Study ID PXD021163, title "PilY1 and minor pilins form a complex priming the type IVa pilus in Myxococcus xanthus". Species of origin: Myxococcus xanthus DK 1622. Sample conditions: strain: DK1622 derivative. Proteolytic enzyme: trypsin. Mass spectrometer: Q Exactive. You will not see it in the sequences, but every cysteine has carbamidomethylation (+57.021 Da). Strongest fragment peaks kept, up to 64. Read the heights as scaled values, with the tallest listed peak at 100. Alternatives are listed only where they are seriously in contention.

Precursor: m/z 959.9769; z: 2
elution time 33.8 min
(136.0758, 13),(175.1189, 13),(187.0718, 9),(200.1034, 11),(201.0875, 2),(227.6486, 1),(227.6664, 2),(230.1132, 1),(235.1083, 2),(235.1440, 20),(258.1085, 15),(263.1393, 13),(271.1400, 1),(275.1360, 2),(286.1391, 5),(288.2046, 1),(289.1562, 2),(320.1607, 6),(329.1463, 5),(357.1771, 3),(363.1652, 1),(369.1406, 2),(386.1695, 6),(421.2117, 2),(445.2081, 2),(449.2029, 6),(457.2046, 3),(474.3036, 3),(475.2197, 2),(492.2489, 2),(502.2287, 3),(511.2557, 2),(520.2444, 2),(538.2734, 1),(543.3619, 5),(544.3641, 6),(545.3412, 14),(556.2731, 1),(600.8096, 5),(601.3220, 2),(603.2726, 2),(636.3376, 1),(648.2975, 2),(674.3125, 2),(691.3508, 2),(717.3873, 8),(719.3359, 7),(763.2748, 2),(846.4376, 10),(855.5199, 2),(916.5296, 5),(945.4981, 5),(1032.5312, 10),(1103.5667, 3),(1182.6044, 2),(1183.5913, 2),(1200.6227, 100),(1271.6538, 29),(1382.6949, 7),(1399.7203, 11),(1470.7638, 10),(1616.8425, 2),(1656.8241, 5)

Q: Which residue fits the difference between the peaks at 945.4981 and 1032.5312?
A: Between the peaks lies a gap of 87.0331, matching serine (S), for which the residue mass is 87.0320.

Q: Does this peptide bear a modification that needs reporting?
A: Negative.

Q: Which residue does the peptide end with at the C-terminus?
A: R (arginine).

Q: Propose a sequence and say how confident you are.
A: YVGEAQAPASVEGDASVLR
Chance of being right: 0.99
Close rivals: none close

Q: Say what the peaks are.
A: imm. Y = 136.0758, y1 = 175.1189, internal GE = 187.0718, internal AQ = 200.1034, internal EA = 201.0875, a2 = 235.1440, internal GEA = 258.1085, b2 = 263.1393, internal AQA = 271.1400, internal VGE = 286.1391, y2 = 288.2046, b3 = 320.1607, internal EAQ = 329.1463, internal VGEA = 357.1771, internal GEAQ = 386.1695, a4 = 421.2117, b4 = 449.2029, y4 = 474.3036, a5 = 492.2489, b5-H2O = 502.2287, b5 = 520.2444, y5 = 545.3412, y12++ = 600.8096, y13++ = 636.3376, b6 = 648.2975, y14-H2O++ = 691.3508, y7 = 717.3873, b7 = 719.3359, y8 = 846.4376, y9 = 945.4981, y10 = 1032.5312, y11 = 1103.5667, y12-H2O = 1182.6044, y12-NH3 = 1183.5913, y12 = 1200.6227, y13 = 1271.6538, y14-NH3 = 1382.6949, y14 = 1399.7203, y15 = 1470.7638, y17 = 1656.8241

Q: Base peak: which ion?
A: It is y12 at m/z 1200.6227: the last 12 residues (PASVEGDASVLR), charge 1+.

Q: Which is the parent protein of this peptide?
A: Methyl accepting chemotaxis protein (mcp, Q1D8X3), residues 123 to 141.

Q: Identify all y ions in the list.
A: y1, y2, y4, y5, y7, y8, y9, y10, y11, y12, y13, y14, y15 and y17.

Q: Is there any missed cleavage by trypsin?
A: No missed cleavages.